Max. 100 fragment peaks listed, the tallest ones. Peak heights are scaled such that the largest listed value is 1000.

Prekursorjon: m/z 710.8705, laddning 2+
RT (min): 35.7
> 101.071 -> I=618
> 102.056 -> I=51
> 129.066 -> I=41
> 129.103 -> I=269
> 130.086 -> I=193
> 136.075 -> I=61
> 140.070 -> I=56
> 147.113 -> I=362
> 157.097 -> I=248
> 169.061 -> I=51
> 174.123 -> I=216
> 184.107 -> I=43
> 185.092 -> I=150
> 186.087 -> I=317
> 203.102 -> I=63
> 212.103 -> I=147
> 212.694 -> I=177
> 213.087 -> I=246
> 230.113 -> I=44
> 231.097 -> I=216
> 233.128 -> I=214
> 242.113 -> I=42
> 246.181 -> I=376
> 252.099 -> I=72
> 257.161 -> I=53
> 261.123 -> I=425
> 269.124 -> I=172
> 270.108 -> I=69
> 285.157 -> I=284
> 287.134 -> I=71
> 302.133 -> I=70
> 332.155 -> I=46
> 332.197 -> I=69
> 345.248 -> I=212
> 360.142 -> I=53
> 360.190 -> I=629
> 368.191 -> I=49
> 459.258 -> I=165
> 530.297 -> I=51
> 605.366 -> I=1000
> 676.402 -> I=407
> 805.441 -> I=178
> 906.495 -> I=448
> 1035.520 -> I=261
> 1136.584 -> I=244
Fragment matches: y1+ at 147.113, y2+ at 246.181, y3+ at 345.248, y5+ at 605.366, y6+ at 676.402, y7+ at 805.441, y8+ at 906.495, y10+ at 1136.584, b2+ at 157.097, b3+ at 285.157, y1-NH3+ at 130.086, b4-H2O+ at 368.191, a2+ at 129.103, a3+ at 257.161, internal GQ at 186.087, internal TE-CO at 203.102, internal QT-H2O at 212.103, internal TE-H2O at 213.087, internal QT at 230.113, internal TE at 231.097, internal PY-CO at 233.128, internal PY at 261.123, internal GQT-H2O at 269.124, internal GQT at 287.134, internal TQ[Deamidated]A at 302.133, internal ETQ[Deamidated] at 360.142, internal PYV at 360.190, internal PYVV at 459.258, imm(Q) at 101.071, imm(E) at 102.056, imm(Y) at 136.075
Candidate: VGQTETQ[Deamidated]APYVVK (firm)
Mods: deamidation on Q7 | Monoisotopic mass: 1419.7246 Da | Explained intensity: 85% | Cleavages seen: 9 of 12 | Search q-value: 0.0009 | Neutral mass: 1419.726 Da | Order not shown by the fragments: V1-G2, T4-E5, P9-Y10

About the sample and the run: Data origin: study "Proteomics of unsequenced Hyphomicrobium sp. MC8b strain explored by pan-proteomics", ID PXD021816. This one is from Hyphomicrobium sp. MC8b. Experimental condition: strain: MC8b; material: cells; medium: mineral minimal medium; time: exponential phase; genome: PRJEB40967. Protease: trypsin. The mass spectrometer was Q Exactive HF.